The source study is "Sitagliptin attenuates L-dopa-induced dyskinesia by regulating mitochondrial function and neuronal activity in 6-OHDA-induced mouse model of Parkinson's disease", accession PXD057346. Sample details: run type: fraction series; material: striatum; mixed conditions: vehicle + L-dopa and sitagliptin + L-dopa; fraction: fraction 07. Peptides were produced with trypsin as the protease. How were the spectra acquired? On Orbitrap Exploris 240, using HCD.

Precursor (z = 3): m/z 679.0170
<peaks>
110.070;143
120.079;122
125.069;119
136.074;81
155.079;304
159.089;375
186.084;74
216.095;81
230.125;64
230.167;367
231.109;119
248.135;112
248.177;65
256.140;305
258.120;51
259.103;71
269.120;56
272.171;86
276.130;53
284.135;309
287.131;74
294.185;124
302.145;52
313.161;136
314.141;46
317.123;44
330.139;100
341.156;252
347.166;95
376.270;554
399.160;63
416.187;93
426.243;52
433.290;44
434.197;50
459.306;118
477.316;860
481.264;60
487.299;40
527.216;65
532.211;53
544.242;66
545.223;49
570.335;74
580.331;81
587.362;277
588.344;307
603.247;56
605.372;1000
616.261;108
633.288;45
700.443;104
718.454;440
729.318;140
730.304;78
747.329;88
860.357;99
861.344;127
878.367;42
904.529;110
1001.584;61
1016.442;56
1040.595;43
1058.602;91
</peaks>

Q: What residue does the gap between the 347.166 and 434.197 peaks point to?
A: The spacing comes out at 87.031. That corresponds to serine (S), residue mass 87.032.

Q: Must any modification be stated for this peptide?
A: Yes. To be listed: a TMT 6/10/11-plex tag on K16.

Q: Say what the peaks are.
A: y1 +K(tmt) at 376.270, y2 +T at 477.316, y3 +Q at 605.372, y4 +I at 718.454, y5 +W at 904.529, y6 +P at 1001.584, y7 +G at 1058.602, b2 +QF at 276.130, b3 +A at 347.166, b4 +S at 434.197, b6 +QA at 633.288, b7 +N at 747.329, b8 +M at 878.367, y2-H2O at 459.306, y3-H2O at 587.362, y3-NH3 at 588.344, y3-H2O^2+ at 294.185, y4-H2O at 700.443, y7-H2O at 1040.595, y8-H2O^2+ at 570.335, b2-H2O at 258.120, b2-NH3 at 259.103, b3-NH3 at 330.139, b4-H2O at 416.187, b5-H2O at 544.242, b5-NH3 at 545.223, b6-NH3 at 616.261, b7-H2O at 729.318, b7-NH3 at 730.304, b8-H2O at 860.357, b8-NH3 at 861.344, b10-H2O at 1016.442, a2 at 248.135, int(GP) at 155.079, int(AN) at 186.084, int(SQ) at 216.095, int(PW-CO) at 256.140, int(ASQ-H2O) at 269.120, int(PW) at 284.135, int(ASQ) at 287.131, int(QAN) at 314.141, int(ANM) at 317.123, int(GPW) at 341.156, Imm-F at 120.079, Imm-W at 159.089, whole tag at 230.167

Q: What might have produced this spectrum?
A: QFASQANMVGPWIQTK(tmt)
ID confidence: near certain, 99%

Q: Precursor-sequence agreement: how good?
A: By calculation the m/z is 679.0259, which means an error of -13.2 ppm.

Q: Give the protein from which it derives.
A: Alpha-actinin-4 (Actn4, P57780), residues 654 to 669.

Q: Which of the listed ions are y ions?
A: y1, y2, y3, y4, y5, y6 and y7.

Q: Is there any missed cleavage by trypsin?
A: No site was missed.